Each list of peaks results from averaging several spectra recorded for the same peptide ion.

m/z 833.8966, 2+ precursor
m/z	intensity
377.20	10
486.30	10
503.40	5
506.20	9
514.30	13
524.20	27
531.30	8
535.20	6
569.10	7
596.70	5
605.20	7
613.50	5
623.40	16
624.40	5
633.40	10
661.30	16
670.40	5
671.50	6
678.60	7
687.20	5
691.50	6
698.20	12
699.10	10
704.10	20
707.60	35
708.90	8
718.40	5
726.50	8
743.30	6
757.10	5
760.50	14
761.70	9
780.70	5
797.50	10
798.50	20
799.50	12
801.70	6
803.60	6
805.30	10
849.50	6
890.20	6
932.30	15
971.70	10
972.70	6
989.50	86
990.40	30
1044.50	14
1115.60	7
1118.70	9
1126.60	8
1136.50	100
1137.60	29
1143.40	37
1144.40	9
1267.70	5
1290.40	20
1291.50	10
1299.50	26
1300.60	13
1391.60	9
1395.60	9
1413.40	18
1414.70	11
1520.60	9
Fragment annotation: y3 +TEK 377.20 | y4 +F 524.20 | y5 +V 623.40 | y6 +H 760.50 | y8 +DG 932.30 | y9 +G 989.50 | y10 +F 1136.50 | y11 +Y 1299.50 | y12 +N 1413.40 | y12++ 707.60 | y13++ +V 757.10 | y14++ +P 805.30 | b5 531.30 | b10 1044.50 | b11 +V 1143.40 | b12 +F 1290.40 | b13 +T 1391.60 | b14 +E 1520.60 | y4-H2O 506.20 | y5-H2O 605.20 | y6-NH3 743.30 | y9-H2O++ 486.30 | y12-H2O 1395.60 | b5-NH3 514.30 | b6-NH3 661.30 | b7-NH3 718.40 | b9-NH3 890.20 | a11 1115.60 | y5 M+1 624.40 | y9 M+1 990.40 | y10 M+1 1137.60 | b11 M+1 1144.40 | b12 M+1 1291.50 | y11 M+1 1300.60
Best match: GPVNYFGDGHVFTEK (confidence 99%)
Mods: none; Calculated monoisotopic mass: 1665.7787 Da; Order taken from the database: D8-G9

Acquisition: Species of origin: Schizosaccharomyces pombe. Fragmentation by CID. Expect fragment mass errors of up to 0.5 m/z.